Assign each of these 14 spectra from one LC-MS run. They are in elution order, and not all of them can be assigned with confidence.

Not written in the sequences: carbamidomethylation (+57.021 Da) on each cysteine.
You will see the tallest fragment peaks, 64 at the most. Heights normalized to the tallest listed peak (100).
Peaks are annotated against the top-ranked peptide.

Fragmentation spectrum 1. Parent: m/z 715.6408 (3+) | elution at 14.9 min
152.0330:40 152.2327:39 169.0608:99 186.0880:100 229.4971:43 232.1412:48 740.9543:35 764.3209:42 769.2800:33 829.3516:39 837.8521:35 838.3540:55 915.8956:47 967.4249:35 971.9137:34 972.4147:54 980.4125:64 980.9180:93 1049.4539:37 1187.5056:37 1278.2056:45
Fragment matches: 169.0608 [b2-17] | 186.0880 [b2] | 232.1412 [y2] | 764.3209 [y14-18^2] | 837.8521 [y15^2] | 838.3540 [y15^2 13C] | 915.8956 [y17^2] | 971.9137 [y18-17^2] | 972.4147 [y18-17^2 13C] | 980.4125 [y18^2] | 980.9180 [y18^2 13C] | 1187.5056 [y11]
Ranked matches: {"GQEGVEQETHGSEDEVSN(deam)GR": 0.70}

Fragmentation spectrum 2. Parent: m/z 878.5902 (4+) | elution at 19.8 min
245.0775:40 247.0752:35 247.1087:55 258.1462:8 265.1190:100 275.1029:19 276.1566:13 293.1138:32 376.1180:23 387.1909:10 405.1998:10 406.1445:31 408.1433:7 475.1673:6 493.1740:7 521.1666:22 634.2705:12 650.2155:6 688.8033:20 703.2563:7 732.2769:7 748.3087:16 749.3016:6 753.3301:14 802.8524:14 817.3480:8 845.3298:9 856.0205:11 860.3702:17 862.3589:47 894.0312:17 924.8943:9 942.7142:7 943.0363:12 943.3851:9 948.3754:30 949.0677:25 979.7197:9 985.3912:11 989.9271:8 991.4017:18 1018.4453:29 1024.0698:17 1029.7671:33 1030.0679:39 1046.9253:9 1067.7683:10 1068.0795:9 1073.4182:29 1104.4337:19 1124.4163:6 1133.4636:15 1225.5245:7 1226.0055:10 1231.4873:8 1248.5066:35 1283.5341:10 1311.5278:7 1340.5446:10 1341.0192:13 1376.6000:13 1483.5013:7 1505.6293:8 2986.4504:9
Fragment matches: 245.0775 [int(DE)] | 247.0752 [int(MD)] | 258.1462 [y2-18] | 265.1190 [a2] | 275.1029 [b2-18] | 276.1566 [y2] | 293.1138 [b2] | 376.1180 [int(MDE)] | 387.1909 [y3-18] | 405.1998 [y3] | 406.1445 [b3-18] | 408.1433 [int(DEY)] | 521.1666 [b4-18] | 634.2705 [y5] | 650.2155 [b5-18] | 688.8033 [y12^2] | 748.3087 [y6] | 753.3301 [y13^2] | 802.8524 [y14^2] | 845.3298 [y7-17] | 856.0205 [y22^3] | 860.3702 [y15^2] | 862.3589 [y7] | 924.8943 [y16^2] | 1018.4453 [y9] | 1030.0679 [y26^3] | 1046.9253 [y18^2] | 1104.4337 [y19^2] | 1133.4636 [y10] | 1226.0055 [y21^2] | 1231.4873 [y11-17] | 1248.5066 [y11] | 1283.5341 [y22^2] | 1341.0192 [y23^2] | 1376.6000 [y12] | 1505.6293 [y13]
Ranked matches: {"EYMDEYDDN(deam)KDDEEDVEKDDGVNNNDEEK": 0.90, "EYMDEYDDNKDDEEDVEKDDGVNNNDEEK as its M+1 isotope": 0.05}
Either deamidation, or the instrument picked a heavier isotope.
Theoretical neutral mass: 3510.3173 Da | Precursor mass error: +4.1 ppm | Explained intensity: 66%

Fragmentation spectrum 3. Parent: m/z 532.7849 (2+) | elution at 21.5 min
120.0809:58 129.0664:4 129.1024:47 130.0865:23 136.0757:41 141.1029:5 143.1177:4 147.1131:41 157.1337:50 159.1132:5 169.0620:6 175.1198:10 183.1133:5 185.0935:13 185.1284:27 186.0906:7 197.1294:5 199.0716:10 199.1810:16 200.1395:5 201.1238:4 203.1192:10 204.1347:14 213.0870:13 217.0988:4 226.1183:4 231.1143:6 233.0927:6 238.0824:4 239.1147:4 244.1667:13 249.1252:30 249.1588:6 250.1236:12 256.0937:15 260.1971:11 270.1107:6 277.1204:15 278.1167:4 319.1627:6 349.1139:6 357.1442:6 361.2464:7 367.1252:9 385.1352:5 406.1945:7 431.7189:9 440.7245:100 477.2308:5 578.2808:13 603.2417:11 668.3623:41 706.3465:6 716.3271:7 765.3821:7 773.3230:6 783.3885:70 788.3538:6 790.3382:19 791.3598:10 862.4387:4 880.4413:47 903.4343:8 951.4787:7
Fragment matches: 129.1024 [y1-18] | 130.0865 [y1-17] | 136.0757 [immonium Y] | 147.1131 [y1] | 157.1337 [a2] | 185.0935 [int(PD-28)] | 185.1284 [b2] | 213.0870 [int(PD)] | 260.1971 [y2] | 270.1107 [int(PDG)] | 361.2464 [y3] | 431.7189 [y8-18^2] | 440.7245 [y8^2] | 668.3623 [y6] | 765.3821 [y7-18] | 783.3885 [y7] | 862.4387 [y8-18] | 880.4413 [y8] | 951.4787 [y9]
Ranked matches: {"IAPDGSYTLK": 0.99}
Theoretical neutral mass: 1063.5550 Da | Precursor mass error: +0.3 ppm | Explained intensity: 57%

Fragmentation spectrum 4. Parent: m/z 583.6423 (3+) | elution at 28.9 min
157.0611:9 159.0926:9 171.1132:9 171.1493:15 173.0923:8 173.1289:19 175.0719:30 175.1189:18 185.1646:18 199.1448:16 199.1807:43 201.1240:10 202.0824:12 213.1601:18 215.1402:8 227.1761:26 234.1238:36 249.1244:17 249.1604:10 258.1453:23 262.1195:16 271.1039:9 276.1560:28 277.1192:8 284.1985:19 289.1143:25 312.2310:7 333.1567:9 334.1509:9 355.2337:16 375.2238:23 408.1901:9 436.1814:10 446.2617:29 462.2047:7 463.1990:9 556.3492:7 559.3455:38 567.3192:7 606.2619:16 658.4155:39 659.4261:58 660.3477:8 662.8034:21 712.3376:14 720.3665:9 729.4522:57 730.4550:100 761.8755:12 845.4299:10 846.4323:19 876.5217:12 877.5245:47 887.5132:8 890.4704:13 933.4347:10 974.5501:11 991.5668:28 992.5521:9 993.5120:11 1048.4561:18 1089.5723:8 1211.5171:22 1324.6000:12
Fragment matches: 175.1189 [y1] | 199.1807 [a2] | 227.1761 [b2] | 606.2619 [y9^2] | 662.8034 [y10^2] | 712.3376 [y11^2] | 761.8755 [y12^2] | 933.4347 [y7] | 1048.4561 [y8] | 1211.5171 [y9] | 1324.6000 [y10]
Ranked matches: {"ILVVLYDEEKEQDR": 0.99}
Theoretical neutral mass: 1747.8992 Da | Precursor mass error: +3.3 ppm | Explained intensity: 18%

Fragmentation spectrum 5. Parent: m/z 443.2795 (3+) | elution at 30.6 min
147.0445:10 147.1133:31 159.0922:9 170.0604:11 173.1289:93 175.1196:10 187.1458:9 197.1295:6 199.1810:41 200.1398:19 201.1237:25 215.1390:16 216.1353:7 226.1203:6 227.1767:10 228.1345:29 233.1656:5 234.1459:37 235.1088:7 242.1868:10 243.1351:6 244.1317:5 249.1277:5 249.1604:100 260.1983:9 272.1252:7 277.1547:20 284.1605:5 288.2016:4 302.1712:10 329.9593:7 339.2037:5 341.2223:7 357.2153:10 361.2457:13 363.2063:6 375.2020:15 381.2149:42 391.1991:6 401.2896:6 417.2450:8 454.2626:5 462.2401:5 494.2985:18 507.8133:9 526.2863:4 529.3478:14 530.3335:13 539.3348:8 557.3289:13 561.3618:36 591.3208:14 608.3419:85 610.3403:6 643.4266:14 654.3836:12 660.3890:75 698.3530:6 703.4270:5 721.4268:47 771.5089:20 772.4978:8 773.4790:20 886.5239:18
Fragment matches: 147.1133 [y1] | 173.1289 [a2] | 201.1237 [b2] | 242.1868 [y2-18] | 260.1983 [y2] | 284.1605 [int(SLT-18)] | 302.1712 [int(SLT)] | 357.2153 [int(IKD)] | 361.2457 [y3] | 507.8133 [y9^2] | 557.3289 [b5] | 561.3618 [y5] | 654.3836 [b6] | 771.5089 [y7] | 886.5239 [y8]
Ranked matches: {"TVIKDPISLTIK": 0.99}
Theoretical neutral mass: 1326.8123 Da | Precursor mass error: +3.3 ppm | Explained intensity: 27%

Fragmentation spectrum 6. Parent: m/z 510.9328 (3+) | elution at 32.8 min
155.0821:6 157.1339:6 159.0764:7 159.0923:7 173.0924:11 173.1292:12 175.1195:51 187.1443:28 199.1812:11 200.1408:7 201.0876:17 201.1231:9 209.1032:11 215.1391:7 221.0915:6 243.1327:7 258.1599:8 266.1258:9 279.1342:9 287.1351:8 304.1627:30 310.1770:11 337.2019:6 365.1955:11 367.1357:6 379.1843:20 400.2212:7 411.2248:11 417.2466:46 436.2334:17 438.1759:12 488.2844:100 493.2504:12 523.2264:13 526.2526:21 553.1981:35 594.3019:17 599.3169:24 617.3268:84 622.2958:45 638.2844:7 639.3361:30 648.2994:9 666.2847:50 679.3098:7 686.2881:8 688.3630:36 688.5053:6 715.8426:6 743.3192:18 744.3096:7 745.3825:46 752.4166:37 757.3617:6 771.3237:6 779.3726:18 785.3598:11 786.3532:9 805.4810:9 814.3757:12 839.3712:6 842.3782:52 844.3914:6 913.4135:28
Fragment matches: 310.1770 [y2] | 367.1357 [b3] | 411.2248 [y3] | 438.1759 [b4] | 526.2526 [y4] | 553.1981 [b5] | 639.3361 [y5] | 666.2847 [b6] | 752.4166 [y6] | 779.3726 [b7]
Ranked matches: {"N(deam)NHADLILLDTYK": 0.55, "NN(deam)HADLILLDTYK": 0.45}
The fragments leave the site open.

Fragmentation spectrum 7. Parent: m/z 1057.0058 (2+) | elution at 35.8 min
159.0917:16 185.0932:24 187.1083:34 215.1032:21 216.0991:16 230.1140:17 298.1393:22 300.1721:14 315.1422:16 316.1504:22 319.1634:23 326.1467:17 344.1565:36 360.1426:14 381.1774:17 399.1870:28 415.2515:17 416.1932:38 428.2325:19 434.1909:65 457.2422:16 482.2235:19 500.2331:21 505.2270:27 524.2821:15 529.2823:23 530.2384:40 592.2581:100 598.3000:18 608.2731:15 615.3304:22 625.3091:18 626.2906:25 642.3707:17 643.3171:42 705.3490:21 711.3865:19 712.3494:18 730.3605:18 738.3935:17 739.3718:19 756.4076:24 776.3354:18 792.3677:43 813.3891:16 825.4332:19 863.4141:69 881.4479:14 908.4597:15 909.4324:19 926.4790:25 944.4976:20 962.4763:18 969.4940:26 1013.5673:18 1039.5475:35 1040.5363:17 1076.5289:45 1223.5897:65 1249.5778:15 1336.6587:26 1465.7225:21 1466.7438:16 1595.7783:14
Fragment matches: no assignments
Ranked matches: unidentified

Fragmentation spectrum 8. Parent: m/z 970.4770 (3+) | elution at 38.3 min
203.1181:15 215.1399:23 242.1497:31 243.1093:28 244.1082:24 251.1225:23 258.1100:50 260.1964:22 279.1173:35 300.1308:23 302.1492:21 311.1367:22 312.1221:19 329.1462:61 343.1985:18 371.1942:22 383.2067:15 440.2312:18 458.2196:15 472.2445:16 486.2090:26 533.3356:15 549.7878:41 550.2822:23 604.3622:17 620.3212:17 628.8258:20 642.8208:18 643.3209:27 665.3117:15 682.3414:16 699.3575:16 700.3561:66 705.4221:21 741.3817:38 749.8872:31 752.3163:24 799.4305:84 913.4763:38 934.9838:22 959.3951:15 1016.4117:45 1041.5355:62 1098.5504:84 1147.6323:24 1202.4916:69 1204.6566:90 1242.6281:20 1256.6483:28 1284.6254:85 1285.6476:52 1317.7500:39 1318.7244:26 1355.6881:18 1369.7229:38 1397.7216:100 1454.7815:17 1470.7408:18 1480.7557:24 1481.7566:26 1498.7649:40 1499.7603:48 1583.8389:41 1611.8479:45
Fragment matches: 215.1399 [y4-17^2] | 260.1964 [y2] | 533.3356 [y5] | 604.3622 [y6] | 705.4221 [y7] | 752.3163 [b14-18^2] | 959.3951 [b9] | 1016.4117 [b10] | 1147.6323 [y11] | 1202.4916 [b11] | 1204.6566 [y12] | 1317.7500 [y13]
Ranked matches: {"HTDPSGNYSGWFATAIGTNNLTASSVLK": 0.90}
Theoretical neutral mass: 2908.3992 Da | Precursor mass error: +3.4 ppm | Explained intensity: 19%

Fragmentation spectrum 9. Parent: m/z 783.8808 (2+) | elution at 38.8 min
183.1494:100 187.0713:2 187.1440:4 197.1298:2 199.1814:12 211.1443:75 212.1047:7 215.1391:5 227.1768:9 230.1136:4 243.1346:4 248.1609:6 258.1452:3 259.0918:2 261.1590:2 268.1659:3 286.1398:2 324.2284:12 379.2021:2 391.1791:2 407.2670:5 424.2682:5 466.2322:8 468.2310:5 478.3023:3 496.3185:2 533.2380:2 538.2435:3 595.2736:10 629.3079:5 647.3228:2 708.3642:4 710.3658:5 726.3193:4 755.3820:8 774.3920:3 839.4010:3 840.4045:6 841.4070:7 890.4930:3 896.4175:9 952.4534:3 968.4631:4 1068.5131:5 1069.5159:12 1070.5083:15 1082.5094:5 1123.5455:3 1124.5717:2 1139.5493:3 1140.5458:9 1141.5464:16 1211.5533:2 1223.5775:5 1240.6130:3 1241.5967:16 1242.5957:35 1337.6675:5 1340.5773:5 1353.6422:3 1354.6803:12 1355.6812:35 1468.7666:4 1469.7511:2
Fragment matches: 199.1814 [a2] | 227.1768 [b2] | 258.1452 [y2-18] | 391.1791 [y3] | 533.2380 [y9-17^2] | 538.2435 [y4] | 595.2736 [y5] | 726.3193 [y6] | 839.4010 [y7] | 896.4175 [y8] | 1082.5094 [y9] | 1211.5533 [y10] | 1340.5773 [y11]
Ranked matches: {"ILEEWGLMGFDEK": 0.90}
Theoretical neutral mass: 1565.7436 Da | Precursor mass error: +2.2 ppm | Explained intensity: 12%

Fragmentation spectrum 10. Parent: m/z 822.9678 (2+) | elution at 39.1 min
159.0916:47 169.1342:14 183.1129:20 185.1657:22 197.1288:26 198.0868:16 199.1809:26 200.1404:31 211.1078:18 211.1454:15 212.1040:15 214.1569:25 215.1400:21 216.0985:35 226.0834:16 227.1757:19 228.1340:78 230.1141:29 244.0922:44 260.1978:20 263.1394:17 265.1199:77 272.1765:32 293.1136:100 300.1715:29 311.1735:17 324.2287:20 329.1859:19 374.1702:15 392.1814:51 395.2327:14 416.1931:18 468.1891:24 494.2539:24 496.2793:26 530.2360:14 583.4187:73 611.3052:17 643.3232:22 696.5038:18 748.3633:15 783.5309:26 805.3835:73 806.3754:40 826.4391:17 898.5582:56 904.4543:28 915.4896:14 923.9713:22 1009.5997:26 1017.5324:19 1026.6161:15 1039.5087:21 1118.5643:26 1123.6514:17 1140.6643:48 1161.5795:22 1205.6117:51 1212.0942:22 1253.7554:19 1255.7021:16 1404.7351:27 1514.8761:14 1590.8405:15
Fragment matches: 260.1978 [y2] | 265.1199 [a2] | 293.1136 [b2] | 324.2287 [int(LPL)] | 374.1702 [b3-18] | 392.1814 [b3] | 583.4187 [y5] | 696.5038 [y6] | 783.5309 [y7] | 898.5582 [y8] | 1009.5997 [y9-17] | 1026.6161 [y9] | 1123.6514 [y10-17] | 1140.6643 [y10] | 1253.7554 [y11]
Ranked matches: {"EYVLNQN(deam)SLPLLLK": 0.99}
Theoretical neutral mass: 1643.9134 Da | Precursor mass error: +4.6 ppm | Explained intensity: 32%

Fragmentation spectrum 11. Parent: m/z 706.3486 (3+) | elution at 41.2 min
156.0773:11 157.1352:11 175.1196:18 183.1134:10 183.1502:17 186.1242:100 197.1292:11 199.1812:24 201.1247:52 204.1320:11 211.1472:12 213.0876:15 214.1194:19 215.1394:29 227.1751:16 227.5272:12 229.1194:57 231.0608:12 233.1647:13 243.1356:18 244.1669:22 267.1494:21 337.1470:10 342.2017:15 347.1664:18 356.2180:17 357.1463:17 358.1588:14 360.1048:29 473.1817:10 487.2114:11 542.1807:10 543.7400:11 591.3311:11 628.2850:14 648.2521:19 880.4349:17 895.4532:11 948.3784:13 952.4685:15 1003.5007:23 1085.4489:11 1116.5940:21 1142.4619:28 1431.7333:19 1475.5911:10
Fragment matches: 175.1196 [y1] | 201.1247 [a2] | 229.1194 [b2] | 342.2017 [b3] | 347.1664 [y3] | 356.2180 [int(LLE)] | 628.2850 [y11^2] | 648.2521 [y6] | 948.3784 [y8] | 1085.4489 [y9] | 1142.4619 [y10]
Ranked matches: {"IDLLEIYLGHNWGEDGDR as its M+2 isotope": 0.99}
Theoretical neutral mass: 2114.0069 Da | Explained intensity: 30%

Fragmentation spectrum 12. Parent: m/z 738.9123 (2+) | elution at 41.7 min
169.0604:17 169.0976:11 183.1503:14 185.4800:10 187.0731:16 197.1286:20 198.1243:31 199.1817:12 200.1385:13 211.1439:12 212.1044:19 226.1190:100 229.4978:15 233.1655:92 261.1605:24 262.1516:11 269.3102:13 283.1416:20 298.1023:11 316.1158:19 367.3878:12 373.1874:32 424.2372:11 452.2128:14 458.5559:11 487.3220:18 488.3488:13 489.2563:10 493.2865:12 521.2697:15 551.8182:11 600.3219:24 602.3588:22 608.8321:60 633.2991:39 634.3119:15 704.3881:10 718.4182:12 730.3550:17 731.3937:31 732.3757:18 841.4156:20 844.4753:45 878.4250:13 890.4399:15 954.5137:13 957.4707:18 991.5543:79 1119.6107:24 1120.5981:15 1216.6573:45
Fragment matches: 233.1655 [a2] | 261.1605 [b2] | 373.1874 [int(PQF)] | 487.3220 [y4] | 600.3219 [y10-17^2] | 602.3588 [y5] | 608.8321 [y10^2] | 731.3937 [y6] | 844.4753 [y7] | 991.5543 [y8] | 1119.6107 [y9] | 1216.6573 [y10]
Ranked matches: {"FIPQFIEDLNLK": 0.99}
Theoretical neutral mass: 1475.8024 Da | Precursor mass error: +5.2 ppm | Explained intensity: 42%

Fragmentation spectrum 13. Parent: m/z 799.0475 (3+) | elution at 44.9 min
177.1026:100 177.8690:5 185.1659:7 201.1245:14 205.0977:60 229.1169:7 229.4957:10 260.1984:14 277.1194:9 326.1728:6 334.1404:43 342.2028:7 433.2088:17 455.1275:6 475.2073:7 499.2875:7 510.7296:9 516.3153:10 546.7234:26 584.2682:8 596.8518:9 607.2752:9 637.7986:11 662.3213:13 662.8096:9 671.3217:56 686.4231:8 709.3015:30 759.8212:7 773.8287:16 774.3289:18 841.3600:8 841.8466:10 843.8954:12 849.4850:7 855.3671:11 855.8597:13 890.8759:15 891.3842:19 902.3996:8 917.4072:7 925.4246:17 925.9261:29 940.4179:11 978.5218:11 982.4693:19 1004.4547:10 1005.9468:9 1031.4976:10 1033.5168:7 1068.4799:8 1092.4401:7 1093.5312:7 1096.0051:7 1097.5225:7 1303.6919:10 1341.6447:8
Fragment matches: 177.1026 [a2] | 201.1245 [int(EV-28)] | 205.0977 [b2] | 229.1169 [int(EV)] | 260.1984 [y2] | 277.1194 [int(FE)] | 326.1728 [int(PID)] | 334.1404 [b3] | 342.2028 [int(EVI)] | 433.2088 [b4] | 499.2875 [y4-17] | 516.3153 [y4] | 686.4231 [y6] | 843.8954 [y14^2] | 849.4850 [y7] | 925.4246 [y15^2] | 925.9261 [y15^2 13C] | 978.5218 [y8] | 1031.4976 [y17^2] | 1092.4401 [b9] | 1303.6919 [y11]
Ranked matches: {"GFEVIYMVDPIDEYAVQQLK plus a calcium ion in place of two protons (+37.947 Da), site not determined": 0.90}

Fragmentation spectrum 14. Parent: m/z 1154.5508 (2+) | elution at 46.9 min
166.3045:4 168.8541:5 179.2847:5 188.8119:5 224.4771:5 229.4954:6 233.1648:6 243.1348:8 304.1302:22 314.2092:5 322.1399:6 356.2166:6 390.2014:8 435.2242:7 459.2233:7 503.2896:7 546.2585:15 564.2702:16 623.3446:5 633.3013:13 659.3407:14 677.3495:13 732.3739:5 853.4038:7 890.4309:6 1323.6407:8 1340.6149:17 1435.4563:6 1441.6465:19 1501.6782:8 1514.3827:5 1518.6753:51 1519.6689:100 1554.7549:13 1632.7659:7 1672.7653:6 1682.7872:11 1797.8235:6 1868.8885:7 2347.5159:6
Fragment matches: 304.1302 [b3-18] | 322.1399 [b3] | 435.2242 [b4] | 503.2896 [int(FIEL)] | 546.2585 [b5-18] | 564.2702 [b5] | 623.3446 [y5] | 659.3407 [b6-18] | 677.3495 [b6] | 853.4038 [y7] | 1518.6753 [y12]
Ranked matches: {"SSFIELIPEFYEDDESFLK": 0.90}
Theoretical neutral mass: 2307.0835 Da | Precursor mass error: +1.6 ppm | Explained intensity: 34%

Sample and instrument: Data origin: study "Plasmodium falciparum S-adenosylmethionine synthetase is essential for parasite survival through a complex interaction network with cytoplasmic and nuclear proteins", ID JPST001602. Sample details: organism: Plasmodium falciparum; strain: NF54; extract: streptavidin pull-down of biotinylated proteins; method: nanoLC-MS/MS Orbitrap Exploris 480 DDA positive mode. Peptides were produced with trypsin as the protease. Peptides were fragmented with HCD.